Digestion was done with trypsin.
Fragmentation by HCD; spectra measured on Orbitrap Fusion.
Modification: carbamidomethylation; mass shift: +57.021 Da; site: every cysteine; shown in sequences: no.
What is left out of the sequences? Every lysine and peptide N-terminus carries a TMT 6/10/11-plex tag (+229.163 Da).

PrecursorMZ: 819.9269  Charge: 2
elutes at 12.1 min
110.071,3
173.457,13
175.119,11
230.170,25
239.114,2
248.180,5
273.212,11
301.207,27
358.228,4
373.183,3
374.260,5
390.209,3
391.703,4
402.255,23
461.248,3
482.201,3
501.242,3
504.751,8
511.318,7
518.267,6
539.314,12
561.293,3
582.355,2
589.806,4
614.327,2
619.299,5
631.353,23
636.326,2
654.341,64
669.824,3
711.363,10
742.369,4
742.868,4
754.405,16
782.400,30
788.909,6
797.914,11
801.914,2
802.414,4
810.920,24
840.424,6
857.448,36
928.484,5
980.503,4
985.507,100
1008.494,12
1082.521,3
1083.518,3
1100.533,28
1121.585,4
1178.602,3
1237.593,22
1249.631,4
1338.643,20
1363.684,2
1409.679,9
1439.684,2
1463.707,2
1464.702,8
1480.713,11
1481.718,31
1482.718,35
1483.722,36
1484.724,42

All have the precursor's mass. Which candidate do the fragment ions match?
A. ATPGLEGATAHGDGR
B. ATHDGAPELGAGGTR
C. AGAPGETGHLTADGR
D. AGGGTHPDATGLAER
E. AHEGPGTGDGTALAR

Answer B: ATHDGAPELGAGGTR. Ion types: b and y; matched: 9 for A, 27 for B, 6 for C, 6 for D and 5 for E.

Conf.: 99%
Peaks accounted for: 175.119 -> y1, 390.209 -> y4, 461.248 -> y5, 518.267 -> y6, 631.353 -> y7, 857.448 -> y9, 928.484 -> y10, 985.507 -> y11, 1100.533 -> y12, 1237.593 -> y13, 619.299 -> y13++, 1338.643 -> y14, 669.824 -> y14++, 301.207 -> b1, 402.255 -> b2, 539.314 -> b3, 654.341 -> b4, 711.363 -> b5, 782.400 -> b6, 1008.494 -> b8, 504.751 -> b8++, 1121.585 -> b9, 561.293 -> b9++, 1178.602 -> b10, 589.806 -> b10++, 1249.631 -> b11, 1363.684 -> b13, 373.183 -> y4-NH3, 501.242 -> y6-NH3, 614.327 -> y7-NH3, 840.424 -> y9-NH3, 1082.521 -> y12-H2O, 636.326 -> b4-H2O, 273.212 -> a1, 374.260 -> a2, 511.318 -> a3, 754.405 -> a6, 980.503 -> a8, 810.920 -> precursor-H2O++, 239.114 -> internal-TH, 110.071 -> immonium H, 230.170 -> cleaved tag, 1083.518 -> y12-H2O isotope